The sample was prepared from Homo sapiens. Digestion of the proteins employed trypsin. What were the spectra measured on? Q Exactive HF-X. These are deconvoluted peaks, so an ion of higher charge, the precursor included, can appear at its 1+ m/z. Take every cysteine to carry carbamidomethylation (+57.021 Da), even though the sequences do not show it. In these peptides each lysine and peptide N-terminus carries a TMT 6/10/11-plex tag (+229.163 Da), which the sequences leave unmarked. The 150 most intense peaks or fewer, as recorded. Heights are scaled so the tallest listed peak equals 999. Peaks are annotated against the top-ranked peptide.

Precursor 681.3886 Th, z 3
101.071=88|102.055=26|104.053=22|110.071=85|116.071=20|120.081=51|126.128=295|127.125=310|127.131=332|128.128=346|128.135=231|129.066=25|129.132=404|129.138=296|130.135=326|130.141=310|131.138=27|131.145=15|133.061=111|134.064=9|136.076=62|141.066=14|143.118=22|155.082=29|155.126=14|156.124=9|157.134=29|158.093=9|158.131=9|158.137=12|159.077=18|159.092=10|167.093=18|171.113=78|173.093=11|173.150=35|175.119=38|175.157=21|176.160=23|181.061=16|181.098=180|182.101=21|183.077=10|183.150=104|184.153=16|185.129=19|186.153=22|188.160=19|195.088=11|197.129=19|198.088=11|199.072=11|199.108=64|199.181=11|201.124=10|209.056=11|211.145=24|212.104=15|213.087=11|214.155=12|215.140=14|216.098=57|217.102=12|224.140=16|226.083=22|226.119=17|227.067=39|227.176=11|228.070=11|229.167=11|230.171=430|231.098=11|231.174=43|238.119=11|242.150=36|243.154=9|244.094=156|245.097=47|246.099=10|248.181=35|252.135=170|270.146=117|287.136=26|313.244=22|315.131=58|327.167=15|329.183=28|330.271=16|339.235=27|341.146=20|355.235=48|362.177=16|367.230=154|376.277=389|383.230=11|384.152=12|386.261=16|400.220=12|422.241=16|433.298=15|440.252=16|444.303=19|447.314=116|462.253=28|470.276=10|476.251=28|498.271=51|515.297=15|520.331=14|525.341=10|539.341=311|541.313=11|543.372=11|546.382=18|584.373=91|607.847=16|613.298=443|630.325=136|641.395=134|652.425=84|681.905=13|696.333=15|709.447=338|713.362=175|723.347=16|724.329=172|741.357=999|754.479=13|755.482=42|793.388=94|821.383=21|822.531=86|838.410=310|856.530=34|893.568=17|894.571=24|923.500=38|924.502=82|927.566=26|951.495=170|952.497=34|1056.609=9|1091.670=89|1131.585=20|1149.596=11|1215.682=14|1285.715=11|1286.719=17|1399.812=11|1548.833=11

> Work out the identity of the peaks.
376.28 = y1 +K | 539.34 = y2 +Y | 652.43 = y3 +L | 709.45 = y4 +G | 822.53 = y5 +I | 893.57 = y6 +A | 1091.67 = y8 +PT | 367.23 = b1 +H | 498.27 = b2 +M | 613.30 = b3 +D | 741.36 = b4 +Q | 838.41 = b5 +P | 951.50 = b6 +L | 476.25 = b6(2+) | 1149.60 = b8 +PT | 723.35 = b4-H2O | 724.33 = b4-NH3 | 362.18 = b4-H2O(2+) | 821.38 = b5-NH3 | 1131.59 = b8-H2O | 339.24 = a1 | 470.28 = a2 | 713.36 = a4 | 923.50 = a6 | 143.12 = internal IG-CO | 155.08 = internal TA-H2O | 157.13 = internal AI-CO | 171.11 = internal IG | 173.09 = internal TA | 181.10 = internal PT-H2O | 183.15 = internal PL-CO | 185.13 = internal AI | 199.11 = internal PT | 211.15 = internal PL | 216.10 = internal DQ-CO | 226.12 = internal QP | 242.15 = internal AIG | 244.09 = internal DQ | 252.14 = internal PTA-H2O | 270.15 = internal PTA | 341.15 = internal DQP | 355.24 = internal AIGL | 383.23 = internal LPTA | 440.25 = internal PTAIG | 101.07 = immonium Q | 104.05 = immonium M | 110.07 = immonium H | 136.08 = immonium Y | 230.17 = tag ion | 126.13 = reporter ion | 127.13 = reporter ion | 127.13 = reporter ion | 128.13 = reporter ion | 128.14 = reporter ion | 129.13 = reporter ion | 129.14 = reporter ion | 130.14 = reporter ion | 130.14 = reporter ion | 131.14 = reporter ion | 131.15 = reporter ion | 182.10 = internal PT-H2O+i | 184.15 = internal PL-CO+i | 217.10 = internal DQ-CO+i | 231.17 = tag ion+i | 243.15 = internal AIG+i | 245.10 = internal DQ+i | 246.10 = internal DQ+2i | 952.50 = b6+i

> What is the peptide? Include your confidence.
HMDQPLPTAIGLYK (0.99)

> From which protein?
DNA repair protein complementing XP-C cells (XPC, Q01831), residues 629 to 642.